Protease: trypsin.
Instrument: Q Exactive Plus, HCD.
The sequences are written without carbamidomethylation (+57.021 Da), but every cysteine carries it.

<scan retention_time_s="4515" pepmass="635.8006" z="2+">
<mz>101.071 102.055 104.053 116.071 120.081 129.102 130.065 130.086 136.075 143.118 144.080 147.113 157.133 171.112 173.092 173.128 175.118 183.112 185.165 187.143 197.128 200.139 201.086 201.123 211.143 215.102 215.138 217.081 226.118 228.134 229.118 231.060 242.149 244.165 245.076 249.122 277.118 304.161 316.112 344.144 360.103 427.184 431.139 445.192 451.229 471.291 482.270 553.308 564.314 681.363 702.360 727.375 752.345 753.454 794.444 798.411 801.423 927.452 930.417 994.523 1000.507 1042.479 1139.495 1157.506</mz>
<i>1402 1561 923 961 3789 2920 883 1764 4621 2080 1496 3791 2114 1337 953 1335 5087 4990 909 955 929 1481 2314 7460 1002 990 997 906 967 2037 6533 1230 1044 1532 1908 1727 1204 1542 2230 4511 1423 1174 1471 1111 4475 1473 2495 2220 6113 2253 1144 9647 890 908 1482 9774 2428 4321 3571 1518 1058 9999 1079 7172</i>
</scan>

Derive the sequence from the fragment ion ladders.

Precursor m/z 635.8006 at 2+ works out to 1269.587 Da neutral mass.

The y series is read from the C-terminus and starts from water plus a proton (19.018):
y1 175.118: +156.100 = R
y2 304.161: +129.043 = E
y3 451.229: +147.068 = F
y4 564.314: +113.085 = L/I
y5 727.375: +163.061 = Y
y6 798.411: +71.036 = A
y7 927.452: +129.041 = E
y8 1042.479: +115.027 = D
y9 1157.506: +115.027 = D
Whole peptide (MH+) minus the last y ion: 113.09 = L/I

With a proton (1.007) as the starting point, the b ladder from the N-terminus reads:
b2 229.118: +228.111 = possibly D + L/I, or E + V, or M + P
b3 344.144: +115.026 = D

Record: peptide LDDEAYLFER, matched; mass 1269.588 Da, calculated. The masses do not tell L from I, so that choice is not read from the ladders.

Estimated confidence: confident
Marked peaks: 175.118 (y1), 304.161 (y2), 451.229 (y3), 564.314 (y4), 727.375 (y5), 798.411 (y6), 927.452 (y7), 1042.479 (y8), 1157.506 (y9), 229.118 (b2), 344.144 (b3), 1139.495 (y9-H2O), 201.123 (a2), 173.092 (int. EA-CO), 201.086 (int. EA), 217.081 (int. DE-CO), 231.060 (int. DD), 245.076 (int. DE), 249.122 (int. FE-CO), 277.118 (int. FE), 316.112 (int. DEA), 360.103 (int. DDE), 431.139 (int. DDEA), 102.055 (Imm-E), 120.081 (Imm-F), 136.075 (Imm-Y)